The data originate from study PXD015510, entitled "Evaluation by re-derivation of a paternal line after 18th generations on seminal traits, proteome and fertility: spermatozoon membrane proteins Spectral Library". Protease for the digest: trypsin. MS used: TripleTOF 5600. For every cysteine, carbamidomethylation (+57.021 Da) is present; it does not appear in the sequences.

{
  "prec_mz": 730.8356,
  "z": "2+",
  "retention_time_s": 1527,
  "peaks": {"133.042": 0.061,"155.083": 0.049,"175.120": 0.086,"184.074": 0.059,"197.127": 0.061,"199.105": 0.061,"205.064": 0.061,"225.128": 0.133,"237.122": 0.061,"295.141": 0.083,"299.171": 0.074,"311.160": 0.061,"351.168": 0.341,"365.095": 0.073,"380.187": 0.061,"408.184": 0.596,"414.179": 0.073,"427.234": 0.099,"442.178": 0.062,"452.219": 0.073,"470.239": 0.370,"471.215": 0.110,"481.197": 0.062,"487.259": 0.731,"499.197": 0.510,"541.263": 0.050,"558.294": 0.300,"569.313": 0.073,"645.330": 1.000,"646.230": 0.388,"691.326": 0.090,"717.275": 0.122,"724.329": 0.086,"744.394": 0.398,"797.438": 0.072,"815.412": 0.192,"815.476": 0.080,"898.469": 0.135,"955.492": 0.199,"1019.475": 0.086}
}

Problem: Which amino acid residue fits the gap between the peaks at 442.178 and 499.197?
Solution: The observed gap, 57.019, agrees with the residue mass of glycine (G), 57.021.

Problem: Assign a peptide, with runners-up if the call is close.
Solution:
#1 (pyro)-QLGCGM(ox)AVSAPGSAR, probability 99%

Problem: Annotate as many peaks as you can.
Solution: y(7) = 645.330; y(5) = 487.259; b(5) = 499.197; y(8) = 744.394; b(6) = 646.230; y(5)-NH3 = 470.239; y(6) = 558.294; y(11)-CH4SO = 955.492; y(10)-CH4SO = 898.469; b(7) = 717.275; y(1) = 175.120; y(11) = 1019.475; int. CGM(ox) = 365.095; a(4) = 414.179; y(9)-H2O = 797.438; b(4) = 442.178; immonium C(cam) = 133.042; a(2) = 197.127; int. GM(ox) = 205.064; y(6)-NH3 = 541.263

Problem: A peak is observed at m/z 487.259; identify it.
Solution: That's y(5) at m/z 487.259, in other words the last 5 residues (PGSAR), charge 1+.

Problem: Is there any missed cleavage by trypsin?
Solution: There are none.